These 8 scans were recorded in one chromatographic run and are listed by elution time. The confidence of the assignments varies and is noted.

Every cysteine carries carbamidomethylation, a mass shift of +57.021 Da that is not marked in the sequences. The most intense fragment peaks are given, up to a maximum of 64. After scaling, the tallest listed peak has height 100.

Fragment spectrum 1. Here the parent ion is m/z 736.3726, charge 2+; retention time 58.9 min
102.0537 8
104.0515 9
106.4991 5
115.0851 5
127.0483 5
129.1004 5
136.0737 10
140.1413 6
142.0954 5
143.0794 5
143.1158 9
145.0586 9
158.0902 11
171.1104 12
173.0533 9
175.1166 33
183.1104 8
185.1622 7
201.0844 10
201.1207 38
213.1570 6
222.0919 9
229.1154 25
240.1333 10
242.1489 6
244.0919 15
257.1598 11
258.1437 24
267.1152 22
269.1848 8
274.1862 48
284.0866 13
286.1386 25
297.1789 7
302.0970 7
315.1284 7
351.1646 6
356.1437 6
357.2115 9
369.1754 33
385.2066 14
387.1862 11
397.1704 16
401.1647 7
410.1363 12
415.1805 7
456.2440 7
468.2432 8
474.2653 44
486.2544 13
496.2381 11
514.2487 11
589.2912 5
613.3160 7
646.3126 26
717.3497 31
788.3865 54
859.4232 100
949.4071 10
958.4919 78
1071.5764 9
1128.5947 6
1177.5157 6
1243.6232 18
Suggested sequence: VEN(+0.98)GIVAAAGDAEVR
Conf.: very strong, 99%
Fragment ions:
102.0537 8 Imm-E
104.0515 9 none
106.4991 5 none
115.0851 5 internal-AA-CO
127.0483 5 none
129.1004 5 none
136.0737 10 none
140.1413 6 none
142.0954 5 none
143.0794 5 internal-AA
143.1158 9 internal-GI-CO
145.0586 9 internal-N(+0.98)G-CO
158.0902 11 y1-NH3
171.1104 12 internal-GI
173.0533 9 internal-N(+0.98)G
175.1166 33 y1
183.1104 8 none
185.1622 7 internal-IV-CO
201.0844 10 internal-AE
201.1207 38 a2
213.1570 6 internal-IV
222.0919 9 none
229.1154 25 b2
240.1333 10 none
242.1489 6 internal-VAA
244.0919 15 internal-AGD
257.1598 11 y2-NH3
258.1437 24 none
267.1152 22 none
269.1848 8 none
274.1862 48 y2
284.0866 13 internal-EN(+0.98)G-H2O
286.1386 25 internal-N(+0.98)GI
297.1789 7 none
302.0970 7 internal-EN(+0.98)G
315.1284 7 internal-AAGD
351.1646 6 none
356.1437 6 none
357.2115 9 none
369.1754 33 none
385.2066 14 internal-N(+0.98)GIV
387.1862 11 none
397.1704 16 none
401.1647 7 b4
410.1363 12 none
415.1805 7 internal-EN(+0.98)GI
456.2440 7 none
468.2432 8 none
474.2653 44 y4
486.2544 13 a5
496.2381 11 b5-H2O
514.2487 11 b5
589.2912 5 y5
613.3160 7 b6
646.3126 26 y6
717.3497 31 y7
788.3865 54 y8
859.4232 100 y9
949.4071 10 none
958.4919 78 y10
1071.5764 9 y11
1128.5947 6 y12
1177.5157 6 none
1243.6232 18 y13

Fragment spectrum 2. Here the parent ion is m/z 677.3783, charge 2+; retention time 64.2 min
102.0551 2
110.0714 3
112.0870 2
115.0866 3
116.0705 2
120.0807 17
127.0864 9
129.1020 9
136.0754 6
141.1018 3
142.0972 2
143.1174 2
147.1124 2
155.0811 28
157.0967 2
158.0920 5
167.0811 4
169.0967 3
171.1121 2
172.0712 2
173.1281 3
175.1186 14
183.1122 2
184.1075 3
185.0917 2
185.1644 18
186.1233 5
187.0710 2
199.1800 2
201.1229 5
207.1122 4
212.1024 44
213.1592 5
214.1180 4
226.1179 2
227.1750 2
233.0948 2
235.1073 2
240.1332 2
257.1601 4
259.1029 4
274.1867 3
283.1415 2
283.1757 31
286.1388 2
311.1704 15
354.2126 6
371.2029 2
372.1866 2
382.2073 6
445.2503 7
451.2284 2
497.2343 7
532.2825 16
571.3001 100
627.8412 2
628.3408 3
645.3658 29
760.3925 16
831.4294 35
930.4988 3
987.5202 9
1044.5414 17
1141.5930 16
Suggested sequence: VLPGGVADLSGNVR
Conf.: very strong, 99%
Fragment ions:
102.0551 2 none
110.0714 3 none
112.0870 2 Imm-R-NH3
115.0866 3 none
116.0705 2 none
120.0807 17 none
127.0864 9 internal-PG-CO
129.1020 9 internal-GV-CO
136.0754 6 none
141.1018 3 none
142.0972 2 none
143.1174 2 internal-VA-CO
147.1124 2 none
155.0811 28 internal-PG
157.0967 2 internal-GV
158.0920 5 y1-NH3
167.0811 4 none
169.0967 3 none
171.1121 2 internal-VA
172.0712 2 internal-GN
173.1281 3 internal-LS-CO
175.1186 14 y1
183.1122 2 internal-LS-H2O
184.1075 3 none
185.0917 2 none
185.1644 18 a2
186.1233 5 internal-NV-CO
187.0710 2 internal-AD
199.1800 2 none
201.1229 5 internal-LS
207.1122 4 none
212.1024 44 internal-PGG
213.1592 5 b2
214.1180 4 internal-NV
226.1179 2 none
227.1750 2 none
233.0948 2 none
235.1073 2 none
240.1332 2 none
257.1601 4 y2-NH3
259.1029 4 internal-SGN
274.1867 3 y2
283.1415 2 none
283.1757 31 none
286.1388 2 internal-VAD
311.1704 15 internal-PGGV
354.2126 6 none
371.2029 2 y3-NH3
372.1866 2 y7-NH3++
382.2073 6 internal-PGGVA
445.2503 7 y4
451.2284 2 none
497.2343 7 internal-PGGVAD
532.2825 16 y5
571.3001 100 y12++
627.8412 2 y13++
628.3408 3 y6-NH3
645.3658 29 y6
760.3925 16 y7
831.4294 35 y8
930.4988 3 y9
987.5202 9 y10
1044.5414 17 y11
1141.5930 16 y12

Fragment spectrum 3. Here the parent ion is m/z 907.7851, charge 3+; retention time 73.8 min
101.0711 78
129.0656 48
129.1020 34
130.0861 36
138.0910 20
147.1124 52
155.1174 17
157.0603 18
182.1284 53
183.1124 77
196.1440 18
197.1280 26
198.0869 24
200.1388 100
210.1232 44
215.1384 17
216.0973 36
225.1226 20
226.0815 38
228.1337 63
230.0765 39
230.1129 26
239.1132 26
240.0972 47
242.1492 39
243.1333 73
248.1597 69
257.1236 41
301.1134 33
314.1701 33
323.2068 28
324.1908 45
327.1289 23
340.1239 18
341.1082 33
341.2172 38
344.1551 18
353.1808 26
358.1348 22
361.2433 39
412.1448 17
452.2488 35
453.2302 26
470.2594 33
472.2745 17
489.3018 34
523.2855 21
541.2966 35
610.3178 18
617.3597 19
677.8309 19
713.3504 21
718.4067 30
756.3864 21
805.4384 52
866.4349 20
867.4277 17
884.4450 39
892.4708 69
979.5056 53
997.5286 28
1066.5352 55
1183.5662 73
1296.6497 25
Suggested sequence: QVLEASQQLQNDALN(+0.98)SSSSTQQLTK selected as M+2
Conf.: strong, 85%
Fragment ions:
101.0711 78 a1
129.0656 48 none
129.1020 34 y1-H2O
130.0861 36 y1-NH3
138.0910 20 none
147.1124 52 y1
155.1174 17 none
157.0603 18 none
182.1284 53 none
183.1124 77 none
196.1440 18 none
197.1280 26 internal-LT-H2O
198.0869 24 internal-SQ-H2O
200.1388 100 a2
210.1232 44 b2-H2O
215.1384 17 internal-LT
216.0973 36 internal-SQ
225.1226 20 internal-LE-H2O
226.0815 38 none
228.1337 63 b2
230.0765 39 internal-ND
230.1129 26 internal-TQ
239.1132 26 none
240.0972 47 none
242.1492 39 internal-QL
243.1333 73 internal-LE
248.1597 69 y2
257.1236 41 internal-QQ
301.1134 33 internal-NDA
314.1701 33 internal-LEA
323.2068 28 b3-H2O
324.1908 45 b3-NH3
327.1289 23 none
340.1239 18 none
341.1082 33 none
341.2172 38 b3
344.1551 18 internal-SQQ
353.1808 26 none
358.1348 22 internal-QND
361.2433 39 y3
412.1448 17 none
452.2488 35 b4-H2O
453.2302 26 b4-NH3
470.2594 33 b4
472.2745 17 y4-NH3
489.3018 34 y4
523.2855 21 b5-H2O
541.2966 35 b5
610.3178 18 b6-H2O
617.3597 19 y5
677.8309 19 none
713.3504 21 none
718.4067 30 y6
756.3864 21 b7
805.4384 52 y7
866.4349 20 b8-H2O
867.4277 17 none
884.4450 39 b8
892.4708 69 y8
979.5056 53 y9
997.5286 28 b9
1066.5352 55 y10
1183.5662 73 none
1296.6497 25 none

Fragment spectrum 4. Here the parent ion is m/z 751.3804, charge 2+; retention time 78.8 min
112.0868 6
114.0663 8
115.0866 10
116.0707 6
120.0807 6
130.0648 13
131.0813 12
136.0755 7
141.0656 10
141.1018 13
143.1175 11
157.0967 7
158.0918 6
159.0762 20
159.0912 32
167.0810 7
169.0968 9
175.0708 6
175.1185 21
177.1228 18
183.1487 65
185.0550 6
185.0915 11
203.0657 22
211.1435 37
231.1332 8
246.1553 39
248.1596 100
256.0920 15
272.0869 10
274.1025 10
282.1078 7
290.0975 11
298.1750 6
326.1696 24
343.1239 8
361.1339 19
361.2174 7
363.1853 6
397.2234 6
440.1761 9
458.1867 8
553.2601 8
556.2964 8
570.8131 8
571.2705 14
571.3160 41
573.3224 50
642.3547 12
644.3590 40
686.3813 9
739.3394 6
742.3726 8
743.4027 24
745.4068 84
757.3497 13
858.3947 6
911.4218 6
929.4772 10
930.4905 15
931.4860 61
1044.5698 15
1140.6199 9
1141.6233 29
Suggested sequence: ASDSPLWTAPLDAR selected as M+2
Conf.: very strong, 99%
Fragment ions:
112.0868 6 Imm-R-NH3
114.0663 8 none
115.0866 10 none
116.0707 6 none
120.0807 6 none
130.0648 13 none
131.0813 12 a2
136.0755 7 none
141.0656 10 b2-H2O
141.1018 13 none
143.1175 11 none
157.0967 7 none
158.0918 6 y1-NH3
159.0762 20 b2
159.0912 32 Imm-W
167.0810 7 none
169.0968 9 none
175.0708 6 none
175.1185 21 y1
177.1228 18 none
183.1487 65 none
185.0550 6 none
185.0915 11 none
203.0657 22 none
211.1435 37 none
231.1332 8 none
246.1553 39 y2
248.1596 100 none
256.0920 15 b3-H2O
272.0869 10 internal-SDS-H2O
274.1025 10 b3
282.1078 7 none
290.0975 11 internal-SDS
298.1750 6 internal-SPL
326.1696 24 internal-PLD
343.1239 8 b4-H2O
361.1339 19 b4
361.2174 7 none
363.1853 6 none
397.2234 6 internal-PLW
440.1761 9 b5-H2O
458.1867 8 b5
553.2601 8 b6-H2O
556.2964 8 none
570.8131 8 none
571.2705 14 b6
571.3160 41 y5
573.3224 50 none
642.3547 12 y6
644.3590 40 none
686.3813 9 none
739.3394 6 b7-H2O
742.3726 8 none
743.4027 24 y7
745.4068 84 none
757.3497 13 b7
858.3947 6 b8
911.4218 6 b9-H2O
929.4772 10 y8
930.4905 15 none
931.4860 61 none
1044.5698 15 none
1140.6199 9 none
1141.6233 29 none

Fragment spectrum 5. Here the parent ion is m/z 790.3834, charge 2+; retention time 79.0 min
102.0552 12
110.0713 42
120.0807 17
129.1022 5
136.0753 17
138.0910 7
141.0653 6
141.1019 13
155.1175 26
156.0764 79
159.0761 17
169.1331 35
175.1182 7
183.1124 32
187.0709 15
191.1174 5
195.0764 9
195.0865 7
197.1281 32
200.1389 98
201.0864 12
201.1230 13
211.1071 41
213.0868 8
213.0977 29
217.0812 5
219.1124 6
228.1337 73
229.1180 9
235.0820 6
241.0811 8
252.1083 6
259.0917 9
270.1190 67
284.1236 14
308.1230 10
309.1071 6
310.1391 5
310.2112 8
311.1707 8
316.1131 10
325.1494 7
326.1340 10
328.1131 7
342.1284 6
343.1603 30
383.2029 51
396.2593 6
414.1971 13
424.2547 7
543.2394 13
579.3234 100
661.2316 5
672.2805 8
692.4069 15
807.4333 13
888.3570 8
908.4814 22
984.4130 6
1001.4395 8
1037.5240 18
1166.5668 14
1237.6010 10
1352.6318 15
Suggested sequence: NLDAEETDIPVIGGH
Conf.: very strong, 99%
Fragment ions:
102.0552 12 Imm-E
110.0713 42 Imm-H
120.0807 17 none
129.1022 5 none
136.0753 17 none
138.0910 7 none
141.0653 6 none
141.1019 13 none
155.1175 26 none
156.0764 79 y1
159.0761 17 internal-DA-CO
169.1331 35 internal-PV-CO
175.1182 7 none
183.1124 32 none
187.0709 15 internal-DA
191.1174 5 none
195.0764 9 none
195.0865 7 y2-H2O
197.1281 32 internal-PV
200.1389 98 a2
201.0864 12 internal-AE
201.1230 13 internal-LD-CO
211.1071 41 b2-NH3
213.0868 8 none
213.0977 29 y2
217.0812 5 internal-TD
219.1124 6 none
228.1337 73 b2
229.1180 9 internal-LD
235.0820 6 none
241.0811 8 internal-EE-H2O
252.1083 6 y3-H2O
259.0917 9 internal-EE
270.1190 67 y3
284.1236 14 none
308.1230 10 none
309.1071 6 none
310.1391 5 none
310.2112 8 internal-IPV
311.1707 8 none
316.1131 10 internal-DAE
325.1494 7 b3-H2O
326.1340 10 b3-NH3
328.1131 7 none
342.1284 6 none
343.1603 30 b3
383.2029 51 y4
396.2593 6 none
414.1971 13 b4
424.2547 7 internal-PVIGG
543.2394 13 b5
579.3234 100 y6
661.2316 5 none
672.2805 8 b6
692.4069 15 y7
807.4333 13 y8
888.3570 8 b8
908.4814 22 y9
984.4130 6 b9-NH3
1001.4395 8 b9
1037.5240 18 y10
1166.5668 14 y11
1237.6010 10 y12
1352.6318 15 y13

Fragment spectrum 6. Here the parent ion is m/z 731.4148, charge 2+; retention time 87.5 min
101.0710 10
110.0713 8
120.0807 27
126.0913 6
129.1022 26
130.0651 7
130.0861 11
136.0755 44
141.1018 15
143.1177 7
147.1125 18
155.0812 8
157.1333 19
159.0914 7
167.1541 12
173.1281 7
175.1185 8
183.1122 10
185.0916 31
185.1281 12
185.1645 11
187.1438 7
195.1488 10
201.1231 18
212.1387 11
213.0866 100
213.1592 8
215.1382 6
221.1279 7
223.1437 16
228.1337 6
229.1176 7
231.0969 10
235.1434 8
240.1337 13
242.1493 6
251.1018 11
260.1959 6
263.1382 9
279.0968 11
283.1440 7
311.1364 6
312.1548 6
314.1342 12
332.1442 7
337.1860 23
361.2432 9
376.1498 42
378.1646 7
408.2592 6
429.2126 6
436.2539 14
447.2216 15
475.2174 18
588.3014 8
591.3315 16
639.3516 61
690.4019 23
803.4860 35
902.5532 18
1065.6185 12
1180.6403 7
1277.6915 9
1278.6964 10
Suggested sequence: IAPDYVLVTETLK
Conf.: very strong, 99%
Fragment ions:
101.0710 10 none
110.0713 8 none
120.0807 27 none
126.0913 6 none
129.1022 26 y1-H2O
130.0651 7 none
130.0861 11 y1-NH3
136.0755 44 Imm-Y
141.1018 15 none
143.1177 7 none
147.1125 18 y1
155.0812 8 none
157.1333 19 a2
159.0914 7 none
167.1541 12 none
173.1281 7 none
175.1185 8 none
183.1122 10 none
185.0916 31 none
185.1281 12 b2
185.1645 11 none
187.1438 7 none
195.1488 10 none
201.1231 18 none
212.1387 11 none
213.0866 100 none
213.1592 8 none
215.1382 6 none
221.1279 7 none
223.1437 16 none
228.1337 6 none
229.1176 7 none
231.0969 10 none
235.1434 8 none
240.1337 13 none
242.1493 6 none
251.1018 11 none
260.1959 6 y2
263.1382 9 none
279.0968 11 none
283.1440 7 none
311.1364 6 none
312.1548 6 none
314.1342 12 internal-TET-H2O
332.1442 7 internal-TET
337.1860 23 none
361.2432 9 y3
376.1498 42 internal-PDY
378.1646 7 internal-DYV
408.2592 6 none
429.2126 6 none
436.2539 14 none
447.2216 15 none
475.2174 18 internal-PDYV
588.3014 8 internal-PDYVL
591.3315 16 y5
639.3516 61 y11++
690.4019 23 y6
803.4860 35 y7
902.5532 18 y8
1065.6185 12 y9
1180.6403 7 y10
1277.6915 9 y11
1278.6964 10 y11 isotope

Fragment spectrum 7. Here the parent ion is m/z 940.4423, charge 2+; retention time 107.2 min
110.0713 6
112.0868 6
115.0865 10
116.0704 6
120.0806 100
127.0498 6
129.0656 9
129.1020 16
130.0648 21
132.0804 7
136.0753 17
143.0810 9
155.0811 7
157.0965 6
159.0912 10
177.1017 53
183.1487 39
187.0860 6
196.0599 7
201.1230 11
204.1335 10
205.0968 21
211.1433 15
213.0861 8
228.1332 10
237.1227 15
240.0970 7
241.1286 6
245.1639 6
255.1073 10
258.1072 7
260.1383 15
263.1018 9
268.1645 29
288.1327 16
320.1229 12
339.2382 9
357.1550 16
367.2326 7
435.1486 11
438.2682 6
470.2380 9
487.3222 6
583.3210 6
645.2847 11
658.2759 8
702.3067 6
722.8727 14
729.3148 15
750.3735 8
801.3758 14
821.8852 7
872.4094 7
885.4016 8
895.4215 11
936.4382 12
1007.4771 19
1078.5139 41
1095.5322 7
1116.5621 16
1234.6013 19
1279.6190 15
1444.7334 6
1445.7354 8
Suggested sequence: GFDDPLGVAAADREDIFA selected as M+1
Conf.: strong, 90%
Fragment ions:
110.0713 6 none
112.0868 6 Imm-R-NH3
115.0865 10 internal-AA-CO
116.0704 6 none
120.0806 100 Imm-F
127.0498 6 none
129.0656 9 none
129.1020 16 internal-GV-CO
130.0648 21 none
132.0804 7 none
136.0753 17 none
143.0810 9 internal-AA
155.0811 7 none
157.0965 6 internal-GV
159.0912 10 none
177.1017 53 a2
183.1487 39 internal-PL-CO
187.0860 6 b2-H2O
196.0599 7 none
201.1230 11 none
204.1335 10 none
205.0968 21 b2
211.1433 15 internal-PL
213.0861 8 internal-DP
228.1332 10 internal-GVA
237.1227 15 y2
240.0970 7 none
241.1286 6 none
245.1639 6 none
255.1073 10 none
258.1072 7 internal-AAD
260.1383 15 none
263.1018 9 internal-FD
268.1645 29 internal-PLG
288.1327 16 none
320.1229 12 b3
339.2382 9 none
357.1550 16 none
367.2326 7 internal-PLGV
435.1486 11 b4
438.2682 6 internal-PLGVA
470.2380 9 none
487.3222 6 none
583.3210 6 none
645.2847 11 b6
658.2759 8 none
702.3067 6 b7
722.8727 14 y14++
729.3148 15 none
750.3735 8 y6
801.3758 14 b8
821.8852 7 b16++
872.4094 7 b9
885.4016 8 none
895.4215 11 b17++
936.4382 12 y8
1007.4771 19 y9
1078.5139 41 y10
1095.5322 7 none
1116.5621 16 none
1234.6013 19 y12
1279.6190 15 none
1444.7334 6 y14
1445.7354 8 y14 isotope

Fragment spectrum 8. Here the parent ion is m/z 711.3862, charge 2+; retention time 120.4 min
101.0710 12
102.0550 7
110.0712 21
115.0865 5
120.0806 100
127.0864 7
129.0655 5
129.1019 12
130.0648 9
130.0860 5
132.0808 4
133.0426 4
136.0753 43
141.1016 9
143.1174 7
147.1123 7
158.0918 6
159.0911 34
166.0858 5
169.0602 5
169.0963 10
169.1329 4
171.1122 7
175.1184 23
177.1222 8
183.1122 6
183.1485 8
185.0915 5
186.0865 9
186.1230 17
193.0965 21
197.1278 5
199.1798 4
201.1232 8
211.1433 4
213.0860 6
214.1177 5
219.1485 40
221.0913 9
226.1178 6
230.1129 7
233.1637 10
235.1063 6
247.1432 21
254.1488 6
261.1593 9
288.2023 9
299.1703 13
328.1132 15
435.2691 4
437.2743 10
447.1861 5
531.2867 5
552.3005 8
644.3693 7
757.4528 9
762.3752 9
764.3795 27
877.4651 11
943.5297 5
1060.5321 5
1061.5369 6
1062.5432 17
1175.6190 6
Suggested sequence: VFLGQLPDDFLR selected as M+2
Conf.: moderate, 70%
Fragment ions:
101.0710 12 Imm-Q
102.0550 7 none
110.0712 21 none
115.0865 5 none
120.0806 100 Imm-F
127.0864 7 none
129.0655 5 none
129.1019 12 none
130.0648 9 none
130.0860 5 none
132.0808 4 none
133.0426 4 none
136.0753 43 none
141.1016 9 none
143.1174 7 none
147.1123 7 none
158.0918 6 y1-NH3
159.0911 34 none
166.0858 5 none
169.0602 5 none
169.0963 10 none
169.1329 4 none
171.1122 7 none
175.1184 23 y1
177.1222 8 none
183.1122 6 none
183.1485 8 none
185.0915 5 none
186.0865 9 none
186.1230 17 none
193.0965 21 none
197.1278 5 none
199.1798 4 none
201.1232 8 none
211.1433 4 none
213.0860 6 none
214.1177 5 none
219.1485 40 a2
221.0913 9 none
226.1178 6 none
230.1129 7 none
233.1637 10 none
235.1063 6 none
247.1432 21 b2
254.1488 6 none
261.1593 9 none
288.2023 9 y2
299.1703 13 internal-LGQ
328.1132 15 internal-PDD
435.2691 4 y3
437.2743 10 none
447.1861 5 none
531.2867 5 none
552.3005 8 none
644.3693 7 none
757.4528 9 none
762.3752 9 y6
764.3795 27 none
877.4651 11 none
943.5297 5 none
1060.5321 5 y9
1061.5369 6 y9 isotope
1062.5432 17 y9 2nd isotope
1175.6190 6 none

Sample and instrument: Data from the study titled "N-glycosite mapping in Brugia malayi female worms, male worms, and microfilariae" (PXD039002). Source organism: Brugia malayi. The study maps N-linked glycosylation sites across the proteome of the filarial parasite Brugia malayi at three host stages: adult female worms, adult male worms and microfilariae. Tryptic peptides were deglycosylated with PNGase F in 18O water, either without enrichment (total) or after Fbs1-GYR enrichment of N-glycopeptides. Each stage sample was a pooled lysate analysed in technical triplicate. The sample: material: microfilariae; time: microfilariae; treatment: PNGase F deglycosylation in 18O water; extract: total tryptic peptides (no enrichment). Proteins were digested with trypsin. The peptide ions were fragmented by HCD; the mass spectrometer was Q Exactive.